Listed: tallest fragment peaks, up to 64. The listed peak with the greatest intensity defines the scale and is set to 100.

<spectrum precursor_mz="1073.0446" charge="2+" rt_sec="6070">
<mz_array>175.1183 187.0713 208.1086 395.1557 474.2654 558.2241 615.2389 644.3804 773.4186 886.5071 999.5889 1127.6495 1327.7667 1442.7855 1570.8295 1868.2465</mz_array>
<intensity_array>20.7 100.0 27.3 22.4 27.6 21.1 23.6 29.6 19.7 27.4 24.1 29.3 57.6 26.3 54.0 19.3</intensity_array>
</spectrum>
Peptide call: QPGEYGADSIQILEGLEAVR, probability 99%
Molecular formula: C93H149N25O33 | Calculated mass: 2144.0750 Da | Error: -0.1 ppm | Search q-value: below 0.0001 | Order taken from the database: Q1-Y5, G6-A7, S9-I10, G15-L16, E17-V19
Assigned peaks: 187.0713 = int GE; 1327.7667 = y12; 1570.8295 = y15; 644.3804 = y6; 1127.6495 = y10; 474.2654 = y4; 886.5071 = y8; 208.1086 = b2-H2O; 1442.7855 = y13; 999.5889 = y9; 615.2389 = b6-NH3; 395.1557 = b4-NH3; 558.2241 = b5-NH3; 175.1183 = y1; 773.4186 = y7

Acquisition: Organism: Microbacterium sp. Conditions of this sample: strain: HG3. Cleavage enzyme: trypsin. The measurements were made on Q Exactive HF.